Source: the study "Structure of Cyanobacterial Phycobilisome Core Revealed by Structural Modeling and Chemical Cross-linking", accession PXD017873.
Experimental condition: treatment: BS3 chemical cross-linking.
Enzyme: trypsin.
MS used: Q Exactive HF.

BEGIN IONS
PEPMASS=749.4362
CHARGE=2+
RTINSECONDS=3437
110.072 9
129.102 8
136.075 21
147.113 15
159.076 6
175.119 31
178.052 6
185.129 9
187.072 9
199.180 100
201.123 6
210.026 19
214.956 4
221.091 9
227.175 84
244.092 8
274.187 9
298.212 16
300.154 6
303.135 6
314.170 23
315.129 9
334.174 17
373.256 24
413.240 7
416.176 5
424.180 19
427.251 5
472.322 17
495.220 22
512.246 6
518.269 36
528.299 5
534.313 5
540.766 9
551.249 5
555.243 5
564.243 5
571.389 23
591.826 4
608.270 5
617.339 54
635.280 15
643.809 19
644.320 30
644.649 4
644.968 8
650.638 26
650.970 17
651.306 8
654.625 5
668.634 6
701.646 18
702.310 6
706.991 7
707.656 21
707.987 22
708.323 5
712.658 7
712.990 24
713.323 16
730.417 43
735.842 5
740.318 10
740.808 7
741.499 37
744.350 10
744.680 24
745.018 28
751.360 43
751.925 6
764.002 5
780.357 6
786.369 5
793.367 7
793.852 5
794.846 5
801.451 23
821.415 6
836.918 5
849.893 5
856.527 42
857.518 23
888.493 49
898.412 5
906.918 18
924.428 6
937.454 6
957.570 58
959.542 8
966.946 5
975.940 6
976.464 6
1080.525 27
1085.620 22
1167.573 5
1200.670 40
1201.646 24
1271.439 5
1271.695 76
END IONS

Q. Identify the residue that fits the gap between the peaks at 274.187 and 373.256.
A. Observed 99.069, residue mass 99.068, matched to valine (V).

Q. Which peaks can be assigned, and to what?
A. 175.119 y1 +R, 274.187 y2 +V, 373.256 y3 +V, 472.322 y4 +V, 571.389 y5 +V, 741.499 y7 +GL, 856.527 y8 +D, 957.570 y9 +T, 1085.620 y10 +Q, 1200.670 y11 +D, 1271.695 y12 +A, 227.175 b2 +LI, 298.212 b3 +A, 413.240 b4 +D, 534.313 y10-H2O^2, 591.826 y11-H2O^2, 199.180 a2, 300.154 int IAD, 315.129 int ADQ, 416.176 int ADQT

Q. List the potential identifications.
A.
1. LIADQTDGLVVVVR	0.99

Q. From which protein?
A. Exopolysaccharide export protein (epsB, P72877), residues 682 to 695.